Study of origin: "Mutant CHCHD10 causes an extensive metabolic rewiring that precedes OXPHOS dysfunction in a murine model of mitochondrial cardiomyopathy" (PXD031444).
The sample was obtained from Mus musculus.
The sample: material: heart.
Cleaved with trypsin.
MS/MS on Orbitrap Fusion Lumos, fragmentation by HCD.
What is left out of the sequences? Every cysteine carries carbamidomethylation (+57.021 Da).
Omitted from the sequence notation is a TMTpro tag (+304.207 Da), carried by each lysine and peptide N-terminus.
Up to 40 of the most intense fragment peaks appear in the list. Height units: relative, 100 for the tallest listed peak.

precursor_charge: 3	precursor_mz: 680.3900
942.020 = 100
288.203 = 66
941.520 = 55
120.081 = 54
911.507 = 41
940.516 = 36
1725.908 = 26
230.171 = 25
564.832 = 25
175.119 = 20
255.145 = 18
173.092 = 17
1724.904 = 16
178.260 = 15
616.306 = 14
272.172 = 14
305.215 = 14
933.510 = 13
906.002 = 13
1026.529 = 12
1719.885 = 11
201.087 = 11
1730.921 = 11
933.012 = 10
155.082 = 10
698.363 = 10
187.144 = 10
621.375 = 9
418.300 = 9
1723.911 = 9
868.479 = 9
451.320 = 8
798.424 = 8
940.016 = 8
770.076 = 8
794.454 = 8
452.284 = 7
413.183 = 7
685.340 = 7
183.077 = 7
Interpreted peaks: 120.081: imm. F, 175.119: y1, 255.145: y2-NH3, 272.172: y2, 305.215: tag ion, 452.284: b1, 564.832: b4++, 621.375: b5++, 685.340: y6, 798.424: y7, 911.507: y8, 1026.529: y9
Peptide: FKEDLLNNGQPR - confident, 99%
Chemical formula: C78[13C]14H149N21[15N]4O26; Precursor error: +1.2 ppm; Intensity explained: 30%; Cleavages seen: 7 of 11; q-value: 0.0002; Neutral mass: 2038.148 Da; Order taken from the database: K2-E3, N7-Q10